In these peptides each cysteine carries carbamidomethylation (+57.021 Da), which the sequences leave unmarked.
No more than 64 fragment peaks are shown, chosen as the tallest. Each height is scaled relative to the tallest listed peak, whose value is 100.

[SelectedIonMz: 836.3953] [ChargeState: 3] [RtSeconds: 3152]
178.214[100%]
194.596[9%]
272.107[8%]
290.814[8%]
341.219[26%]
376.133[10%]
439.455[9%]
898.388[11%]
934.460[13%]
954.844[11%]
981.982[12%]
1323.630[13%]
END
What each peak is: y3 +PPK = 341.219, y10 = 934.460, y13 +PEY = 1323.630, y18(2+) = 981.982
Rank 1: VGEVCHITCKPEYAYGSAGSPPK (0.60)
Measured neutral mass: 2506.164 Da

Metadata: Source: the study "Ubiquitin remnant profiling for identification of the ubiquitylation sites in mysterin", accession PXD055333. The sample derives from Homo sapiens. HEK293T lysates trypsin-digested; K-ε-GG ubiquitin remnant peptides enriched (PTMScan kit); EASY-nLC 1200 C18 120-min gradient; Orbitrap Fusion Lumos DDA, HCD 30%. Recorded for this sample: strain: HEK293T; material: cells; genotype: mysterin RZ finger mutant (H4509A) overexpression; extract: K-ε-GG ubiquitin remnant peptide enrichment. The proteins underwent trypsin digestion. MS instrument: Orbitrap Fusion Lumos | fragmentation: HCD.